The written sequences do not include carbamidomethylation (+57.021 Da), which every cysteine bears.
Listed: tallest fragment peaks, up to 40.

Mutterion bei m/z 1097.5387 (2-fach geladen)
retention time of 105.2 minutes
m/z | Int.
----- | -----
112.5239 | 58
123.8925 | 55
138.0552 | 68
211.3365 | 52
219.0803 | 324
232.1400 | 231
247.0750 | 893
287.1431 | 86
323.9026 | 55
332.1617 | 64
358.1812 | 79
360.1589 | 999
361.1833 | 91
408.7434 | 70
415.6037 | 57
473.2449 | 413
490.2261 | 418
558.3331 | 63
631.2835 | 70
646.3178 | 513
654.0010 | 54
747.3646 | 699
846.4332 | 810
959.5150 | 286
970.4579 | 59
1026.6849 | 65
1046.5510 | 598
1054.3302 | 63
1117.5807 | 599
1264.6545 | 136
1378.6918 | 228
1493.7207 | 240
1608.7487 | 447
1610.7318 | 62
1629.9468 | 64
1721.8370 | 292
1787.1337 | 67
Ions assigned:
m/z 232.1400: y2
m/z 361.1833: y3
m/z 490.2261: y4
m/z 646.3178: y6
m/z 747.3646: y7
m/z 846.4332: y8
m/z 959.5150: y9
m/z 1046.5510: y10
m/z 1117.5807: y11
m/z 1264.6545: y12
m/z 1378.6918: y13
m/z 1493.7207: y14
m/z 1608.7487: y15
m/z 1721.8370: y16
m/z 247.0750: b2
m/z 360.1589: b3
m/z 473.2449: b4
m/z 219.0803: a2
m/z 332.1617: a3
Best candidate: DMILLDDNFASIVTGVEQ(deam)GR, probability 99%
Modified residues: deamidation on Q18
Formula: C94H152N24O34S
Theoretical neutral mass: 2193.0623 Da
Precursor error: +0.2 ppm
Backbone bonds with an ion: 16 of 19
Species: Homo sapiens
Observed mass: 2193.063 Da
Residues the ladder does not order: D1-M2, G15-V16, G19-R20

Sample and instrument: Sample organism: Homo sapiens. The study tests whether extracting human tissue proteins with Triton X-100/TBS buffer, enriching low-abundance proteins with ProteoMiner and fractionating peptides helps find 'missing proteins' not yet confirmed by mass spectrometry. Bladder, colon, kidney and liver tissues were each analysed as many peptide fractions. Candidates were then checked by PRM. Conditions of this sample: material: kidney tissue; method: LC-MS/MS, Q Exactive HF. Fragmented by HCD.